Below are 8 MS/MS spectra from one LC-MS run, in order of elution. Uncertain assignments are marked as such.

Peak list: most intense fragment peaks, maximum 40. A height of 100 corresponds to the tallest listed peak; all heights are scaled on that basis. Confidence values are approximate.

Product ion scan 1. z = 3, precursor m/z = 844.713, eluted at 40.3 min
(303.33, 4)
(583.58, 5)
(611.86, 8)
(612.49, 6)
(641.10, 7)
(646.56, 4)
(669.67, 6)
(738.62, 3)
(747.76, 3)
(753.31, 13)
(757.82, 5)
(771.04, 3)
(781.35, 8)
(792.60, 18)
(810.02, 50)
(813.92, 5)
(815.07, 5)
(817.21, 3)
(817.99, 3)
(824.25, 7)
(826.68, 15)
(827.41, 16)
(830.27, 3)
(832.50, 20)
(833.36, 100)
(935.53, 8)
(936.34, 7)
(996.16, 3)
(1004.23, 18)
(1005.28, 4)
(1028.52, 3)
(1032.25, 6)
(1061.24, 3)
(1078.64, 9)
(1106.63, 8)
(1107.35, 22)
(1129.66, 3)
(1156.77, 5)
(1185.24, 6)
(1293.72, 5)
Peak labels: nothing assigned
Rank 1: unidentified

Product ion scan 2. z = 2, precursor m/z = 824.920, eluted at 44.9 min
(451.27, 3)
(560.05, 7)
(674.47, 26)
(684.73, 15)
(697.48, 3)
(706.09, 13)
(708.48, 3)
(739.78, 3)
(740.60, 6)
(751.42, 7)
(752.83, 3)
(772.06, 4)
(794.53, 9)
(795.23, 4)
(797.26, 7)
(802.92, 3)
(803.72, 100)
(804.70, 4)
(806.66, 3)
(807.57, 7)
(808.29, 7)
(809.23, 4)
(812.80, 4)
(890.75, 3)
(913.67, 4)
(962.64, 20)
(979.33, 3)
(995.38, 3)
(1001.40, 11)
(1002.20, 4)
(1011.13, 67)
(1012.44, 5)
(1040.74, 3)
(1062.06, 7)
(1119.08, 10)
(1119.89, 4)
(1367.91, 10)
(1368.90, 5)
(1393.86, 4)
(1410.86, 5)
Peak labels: 684.73 y11 2+, 752.83 y12 2+, 794.53 y6-H2O, 1040.74 y8, 1367.91 y11, 1368.90 y11 M+1
Rank 1: [+43.0058]-THPETLDKFDKFK (confidence 0.20); else THPETLDKFDKFK[+43.0058] (confidence 0.10); else something unlisted (confidence 0.70)
The site of the modification is ambiguous.

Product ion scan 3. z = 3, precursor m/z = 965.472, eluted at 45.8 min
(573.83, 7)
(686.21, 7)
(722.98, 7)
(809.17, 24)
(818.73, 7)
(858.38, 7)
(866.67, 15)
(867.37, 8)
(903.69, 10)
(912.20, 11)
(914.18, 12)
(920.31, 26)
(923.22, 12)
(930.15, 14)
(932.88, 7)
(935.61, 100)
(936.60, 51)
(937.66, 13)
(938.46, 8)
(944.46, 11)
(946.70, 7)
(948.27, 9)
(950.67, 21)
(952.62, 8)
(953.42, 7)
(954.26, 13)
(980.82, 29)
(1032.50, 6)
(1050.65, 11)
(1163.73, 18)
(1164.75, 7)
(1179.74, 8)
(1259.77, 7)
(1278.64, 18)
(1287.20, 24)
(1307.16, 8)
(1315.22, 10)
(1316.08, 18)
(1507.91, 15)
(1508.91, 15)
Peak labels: nothing assigned
Rank 1: unknown

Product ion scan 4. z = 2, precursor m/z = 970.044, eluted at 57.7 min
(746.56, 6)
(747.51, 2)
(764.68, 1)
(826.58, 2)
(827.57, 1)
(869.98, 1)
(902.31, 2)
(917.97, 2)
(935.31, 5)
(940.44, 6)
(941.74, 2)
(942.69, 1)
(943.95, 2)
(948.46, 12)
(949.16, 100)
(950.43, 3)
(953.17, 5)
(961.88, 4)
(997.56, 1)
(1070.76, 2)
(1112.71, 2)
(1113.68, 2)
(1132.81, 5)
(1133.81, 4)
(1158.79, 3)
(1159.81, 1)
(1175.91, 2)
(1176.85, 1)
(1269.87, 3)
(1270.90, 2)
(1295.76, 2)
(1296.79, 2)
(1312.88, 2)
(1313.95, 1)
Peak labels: nothing assigned
Rank 1: unidentified

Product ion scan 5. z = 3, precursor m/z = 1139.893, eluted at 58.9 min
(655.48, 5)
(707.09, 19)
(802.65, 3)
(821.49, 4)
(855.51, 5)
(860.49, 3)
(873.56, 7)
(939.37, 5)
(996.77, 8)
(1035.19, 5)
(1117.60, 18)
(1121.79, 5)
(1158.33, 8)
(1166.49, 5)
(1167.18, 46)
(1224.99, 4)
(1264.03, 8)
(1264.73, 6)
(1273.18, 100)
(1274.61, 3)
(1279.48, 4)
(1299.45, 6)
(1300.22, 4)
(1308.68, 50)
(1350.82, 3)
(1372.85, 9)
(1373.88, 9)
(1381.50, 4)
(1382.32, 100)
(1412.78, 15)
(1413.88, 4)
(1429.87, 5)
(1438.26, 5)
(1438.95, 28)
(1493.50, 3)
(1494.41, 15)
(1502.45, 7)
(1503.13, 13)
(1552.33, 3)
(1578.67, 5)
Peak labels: 655.48 b7, 707.09 y12 2+ or y18-H2O 3+, 855.51 b9-H2O, 860.49 y7, 873.56 b9, 1117.60 y19 2+, 1166.49 b12-H2O, 1167.18 y20 2+, 1264.03 y22-H2O 2+, 1273.18 y22 2+, 1308.68 y23 2+, 1382.32 y24 2+, 1412.78 y12, 1413.88 y12 M+1, 1429.87 y25-H2O 2+, 1438.95 y25 2+, 1503.13 y26 2+, 1552.33 y27 2+, 1578.67 b29 2+
Rank 1: GGAEVQIFAPDVPQ[+0.9840]MHVIDHTKGEPSERESR (confidence 0.40); else something unlisted (confidence 0.60)

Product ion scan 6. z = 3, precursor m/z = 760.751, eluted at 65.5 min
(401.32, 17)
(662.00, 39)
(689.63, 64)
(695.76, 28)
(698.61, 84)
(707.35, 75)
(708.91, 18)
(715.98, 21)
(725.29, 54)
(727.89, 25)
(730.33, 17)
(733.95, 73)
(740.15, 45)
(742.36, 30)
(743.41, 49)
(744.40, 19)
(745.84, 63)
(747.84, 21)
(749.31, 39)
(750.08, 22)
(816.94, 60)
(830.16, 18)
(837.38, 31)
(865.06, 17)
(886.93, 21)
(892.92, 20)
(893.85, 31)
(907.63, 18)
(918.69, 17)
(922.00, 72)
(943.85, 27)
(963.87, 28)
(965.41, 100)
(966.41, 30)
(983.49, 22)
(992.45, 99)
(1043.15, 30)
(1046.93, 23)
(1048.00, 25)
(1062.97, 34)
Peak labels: 662.00 y17 3+, 695.76 b7 or y18 3+, 837.38 y14 2+, 886.93 y15 2+, 893.85 b9, 943.85 y16 2+, 983.49 y17-H2O 2+ or b17 2+, 992.45 y17 2+
Rank 1: VPTPNVSVVDLTC[+57.0215]RLEK[+57.0215]PAK (confidence 0.20); else VPTPNVSVVDLTC[+57.0215]RLE[+57.0215]KPAK (confidence 0.10); else VPTPNVSVVD[+57.0215]LTC[+57.0215]RLEKPAK (confidence 0.05); else something unlisted (confidence 0.65)
The site of the modification is ambiguous.

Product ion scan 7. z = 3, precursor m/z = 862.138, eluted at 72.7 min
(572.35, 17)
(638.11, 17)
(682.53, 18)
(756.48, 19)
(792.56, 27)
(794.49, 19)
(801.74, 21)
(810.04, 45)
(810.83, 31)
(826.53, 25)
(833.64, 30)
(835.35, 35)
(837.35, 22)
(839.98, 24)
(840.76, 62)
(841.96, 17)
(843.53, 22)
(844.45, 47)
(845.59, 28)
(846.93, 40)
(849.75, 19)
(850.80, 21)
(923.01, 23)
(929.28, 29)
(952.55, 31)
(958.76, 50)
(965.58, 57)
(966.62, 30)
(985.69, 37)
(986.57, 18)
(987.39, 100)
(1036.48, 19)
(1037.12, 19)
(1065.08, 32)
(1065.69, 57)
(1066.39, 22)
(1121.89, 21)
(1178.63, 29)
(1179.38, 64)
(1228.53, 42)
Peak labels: 638.11 b12 2+, 682.53 y6, 958.76 y16 2+, 965.58 y8, 966.62 y8 M+1, 987.39 y17 2+, 1037.12 y18 2+, 1065.69 y19 2+, 1179.38 y21 2+, 1228.53 y22 2+
Rank 1: KVNLGVGAYRTDESQ[+0.9840]PWVLPVVR (confidence 0.35); else KVNLGVGAYRTDESQPWVLPVVR selected as M+1 (confidence 0.35); else KVN[+0.9840]LGVGAYRTDESQPWVLPVVR (confidence 0.15); else something unlisted (confidence 0.15)
Protein's organism: Mus musculus

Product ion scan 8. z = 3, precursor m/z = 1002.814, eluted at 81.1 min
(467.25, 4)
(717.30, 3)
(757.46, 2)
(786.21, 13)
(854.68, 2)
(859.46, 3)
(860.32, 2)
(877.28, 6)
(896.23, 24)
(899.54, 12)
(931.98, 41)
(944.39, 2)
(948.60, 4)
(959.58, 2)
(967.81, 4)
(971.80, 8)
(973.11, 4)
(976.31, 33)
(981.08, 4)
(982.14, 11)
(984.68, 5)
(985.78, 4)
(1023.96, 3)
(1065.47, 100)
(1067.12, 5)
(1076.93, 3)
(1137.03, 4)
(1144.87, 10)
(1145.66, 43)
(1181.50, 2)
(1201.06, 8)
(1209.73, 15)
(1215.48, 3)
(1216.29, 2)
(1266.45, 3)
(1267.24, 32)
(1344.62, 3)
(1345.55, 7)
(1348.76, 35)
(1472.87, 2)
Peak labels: 467.25 y7 2+, 717.30 b5, 786.21 y13 2+ or b14-H2O 2+, 877.28 b6, 896.23 y15 2+, 899.54 y23 3+, 931.98 y16 2+, 948.60 y24 3+, 971.80 b17-H2O 2+, 981.08 b17 2+, 1065.47 y19 2+, 1145.66 y20 2+, 1209.73 y21 2+, 1215.48 b10, 1216.29 b10 M+1, 1267.24 y22 2+, 1348.76 y23 2+
Rank 1: YFYDQC[+57.0215]PAVAGYGPIEQ[+0.9840]LPDYNRIR (confidence 0.50); else YFYDQC[+57.0215]PAVAGYGPIEQLPDYN[+0.9840]RIR (confidence 0.20); else something unlisted (confidence 0.30)
The site of the modification is ambiguous.

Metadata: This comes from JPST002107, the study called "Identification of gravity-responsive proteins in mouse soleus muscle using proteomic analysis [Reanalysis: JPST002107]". Sample source (organism): Mus musculus. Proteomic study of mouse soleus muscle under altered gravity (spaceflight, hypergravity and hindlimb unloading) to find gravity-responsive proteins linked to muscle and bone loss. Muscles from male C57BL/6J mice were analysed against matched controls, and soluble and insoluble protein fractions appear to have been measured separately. The digesting enzyme was trypsin. Tandem mass spectra were obtained on LTQ Orbitrap Elite by means of CID fragmentation. Low-resolution MS/MS; allow 0.5 m/z on fragment masses.